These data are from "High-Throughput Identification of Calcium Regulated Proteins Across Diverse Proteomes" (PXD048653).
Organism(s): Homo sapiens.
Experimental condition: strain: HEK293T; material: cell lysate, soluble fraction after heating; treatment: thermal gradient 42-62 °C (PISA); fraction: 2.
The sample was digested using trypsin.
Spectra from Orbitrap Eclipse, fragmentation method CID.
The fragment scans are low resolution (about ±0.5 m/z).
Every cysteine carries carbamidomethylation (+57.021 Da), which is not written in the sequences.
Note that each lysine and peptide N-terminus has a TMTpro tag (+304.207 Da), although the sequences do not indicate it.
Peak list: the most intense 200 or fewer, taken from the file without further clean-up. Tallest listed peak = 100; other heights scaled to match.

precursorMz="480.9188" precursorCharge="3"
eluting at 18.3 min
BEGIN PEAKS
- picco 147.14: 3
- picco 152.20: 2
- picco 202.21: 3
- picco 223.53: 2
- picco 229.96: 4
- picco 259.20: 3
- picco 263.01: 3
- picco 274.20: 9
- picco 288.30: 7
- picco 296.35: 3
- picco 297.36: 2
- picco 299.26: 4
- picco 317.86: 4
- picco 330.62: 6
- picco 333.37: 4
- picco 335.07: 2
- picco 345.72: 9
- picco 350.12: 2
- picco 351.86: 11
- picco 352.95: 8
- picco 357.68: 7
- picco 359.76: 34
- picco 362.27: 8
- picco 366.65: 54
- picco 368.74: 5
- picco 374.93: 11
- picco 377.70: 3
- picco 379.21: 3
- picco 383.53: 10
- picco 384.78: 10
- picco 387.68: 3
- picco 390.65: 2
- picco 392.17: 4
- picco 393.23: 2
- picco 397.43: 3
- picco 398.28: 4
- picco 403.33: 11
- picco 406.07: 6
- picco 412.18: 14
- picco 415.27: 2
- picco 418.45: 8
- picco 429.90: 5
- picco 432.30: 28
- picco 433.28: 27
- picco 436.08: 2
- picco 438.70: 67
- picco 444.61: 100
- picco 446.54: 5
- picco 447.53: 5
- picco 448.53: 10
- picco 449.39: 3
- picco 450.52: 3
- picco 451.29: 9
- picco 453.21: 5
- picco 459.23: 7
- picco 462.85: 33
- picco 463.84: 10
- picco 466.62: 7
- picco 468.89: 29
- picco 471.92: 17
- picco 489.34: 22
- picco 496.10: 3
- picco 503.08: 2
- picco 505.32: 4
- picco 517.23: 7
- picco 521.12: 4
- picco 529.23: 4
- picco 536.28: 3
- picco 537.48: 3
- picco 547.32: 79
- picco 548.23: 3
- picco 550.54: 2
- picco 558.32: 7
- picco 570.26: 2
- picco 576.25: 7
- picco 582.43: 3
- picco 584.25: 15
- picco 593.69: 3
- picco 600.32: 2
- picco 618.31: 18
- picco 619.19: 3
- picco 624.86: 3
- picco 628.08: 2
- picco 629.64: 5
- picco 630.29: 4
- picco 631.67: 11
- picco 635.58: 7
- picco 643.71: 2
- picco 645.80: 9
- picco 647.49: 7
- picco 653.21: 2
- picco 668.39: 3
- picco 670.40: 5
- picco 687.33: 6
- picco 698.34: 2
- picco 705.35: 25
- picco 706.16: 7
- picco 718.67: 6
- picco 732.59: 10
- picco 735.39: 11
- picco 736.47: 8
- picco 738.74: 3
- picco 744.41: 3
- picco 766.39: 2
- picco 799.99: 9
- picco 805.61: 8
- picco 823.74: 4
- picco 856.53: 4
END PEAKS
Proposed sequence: LASCSADGTVR
Estimated probability: 99%
Mods: only the fixed ones | Mass error: -1.2 ppm | Bond coverage: 6 of 10 | Protein's organism: Homo sapiens | Measured neutral mass: 1439.735 Da
Fragment ions: y5 547.32; b6-H2O++ 438.70; y4 432.30; y7 705.35; b2 489.34; y6 618.31; b9++ 584.25; b5++ 412.18; b5-H2O++ 403.33; y2 274.20; b3-H2O 558.32; y7 isotope 706.16; y6 isotope 619.19; y5 isotope 548.23